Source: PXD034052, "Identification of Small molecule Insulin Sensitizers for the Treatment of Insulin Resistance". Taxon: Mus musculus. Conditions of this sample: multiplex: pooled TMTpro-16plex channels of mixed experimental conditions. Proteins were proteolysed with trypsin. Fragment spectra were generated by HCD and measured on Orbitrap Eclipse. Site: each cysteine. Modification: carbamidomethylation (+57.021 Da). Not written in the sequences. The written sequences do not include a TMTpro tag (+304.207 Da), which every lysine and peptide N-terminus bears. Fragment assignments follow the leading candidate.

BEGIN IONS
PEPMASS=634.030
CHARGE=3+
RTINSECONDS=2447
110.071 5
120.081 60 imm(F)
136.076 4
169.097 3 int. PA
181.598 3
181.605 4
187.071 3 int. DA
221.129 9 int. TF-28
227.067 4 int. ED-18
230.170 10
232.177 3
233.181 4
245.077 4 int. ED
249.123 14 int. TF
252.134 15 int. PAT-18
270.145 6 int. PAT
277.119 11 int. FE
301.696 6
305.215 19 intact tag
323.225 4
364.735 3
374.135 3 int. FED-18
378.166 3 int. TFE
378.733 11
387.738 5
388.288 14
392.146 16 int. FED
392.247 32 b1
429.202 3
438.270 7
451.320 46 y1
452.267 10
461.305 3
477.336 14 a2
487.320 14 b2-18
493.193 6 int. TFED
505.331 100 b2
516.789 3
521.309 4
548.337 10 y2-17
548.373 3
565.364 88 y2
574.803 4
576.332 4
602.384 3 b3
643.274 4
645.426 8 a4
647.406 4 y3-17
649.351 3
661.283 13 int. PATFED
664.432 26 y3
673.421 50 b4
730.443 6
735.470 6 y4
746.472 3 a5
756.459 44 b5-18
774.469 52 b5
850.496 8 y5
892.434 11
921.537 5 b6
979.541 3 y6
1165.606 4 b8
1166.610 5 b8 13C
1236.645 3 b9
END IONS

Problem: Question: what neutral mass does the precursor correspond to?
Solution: That works out to 1899.068 Da: (m/z − 1.00728) × 3.

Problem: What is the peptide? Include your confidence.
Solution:
* SIPATFEDAVNK, 0.99

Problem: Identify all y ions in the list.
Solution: y1, y2, y3, y4, y5 and y6.

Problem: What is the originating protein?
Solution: NAD-dependent malic enzyme, mitochondrial (Me2, Q99KE1), residues 372 to 383.

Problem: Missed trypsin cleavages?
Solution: No missed sites.